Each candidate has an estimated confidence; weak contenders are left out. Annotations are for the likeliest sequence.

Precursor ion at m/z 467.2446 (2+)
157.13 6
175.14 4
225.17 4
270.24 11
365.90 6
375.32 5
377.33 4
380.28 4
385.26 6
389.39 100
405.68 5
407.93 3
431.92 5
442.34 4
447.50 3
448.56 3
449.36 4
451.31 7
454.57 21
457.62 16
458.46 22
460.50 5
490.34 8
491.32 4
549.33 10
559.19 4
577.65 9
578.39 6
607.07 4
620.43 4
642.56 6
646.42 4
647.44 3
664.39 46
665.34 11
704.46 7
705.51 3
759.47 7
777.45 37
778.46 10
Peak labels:
- y1 +R, 175.14
- y3 +TV, 375.32
- y4 +C(pam), 549.33
- y5 +D, 664.39
- y6 +I, 777.45
- y6^2+, 389.39
- b3 +GVI, 270.24
- b4 +D, 385.26
- b5 +C(pam), 559.19
- y5-18, 646.42
- prec-18^2+, 458.46
- y5 iso1, 665.34
- y6 iso1, 778.46
Best hit: GVIDC(pam)TVR
Posterior probability: 90%
Modified residues: propionamide on C5 | Calculated monoisotopic mass: 932.4750 Da | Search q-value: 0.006

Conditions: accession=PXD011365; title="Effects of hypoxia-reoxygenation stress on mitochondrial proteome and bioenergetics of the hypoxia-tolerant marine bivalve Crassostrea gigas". The sample material stems from Magallana gigas. Conditions of this sample: material: gill mitochondria; extract: phosphoprotein-enriched mitochondrial proteins. Proteolytic enzyme: trypsin. Fragment masses are of low resolution, good to about 0.5 m/z.